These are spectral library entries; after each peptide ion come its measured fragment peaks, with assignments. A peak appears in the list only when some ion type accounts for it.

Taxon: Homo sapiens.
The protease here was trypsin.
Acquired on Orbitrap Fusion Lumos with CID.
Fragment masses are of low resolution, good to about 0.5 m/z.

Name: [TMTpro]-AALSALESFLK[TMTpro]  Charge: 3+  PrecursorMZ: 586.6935
350.77 6 b5-H2O(2+)
416.41 35 b6(2+)
451.34 100 y1
452.34 12 y1 13C
480.79 15 b7(2+)
515.39 46 b8-H2O(2+)
524.31 18 b8(2+)
560.44 5 b3
564.46 81 y2
565.43 19 y2 13C
597.90 21 b9(2+)
645.51 8 b10-H2O(2+)
654.39 75 b10(2+)
711.48 9 y3
718.45 12 b5
831.52 6 b6
1029.65 12 b8-H2O
1030.59 5 b8-H2O 13C
Match confidence: 99%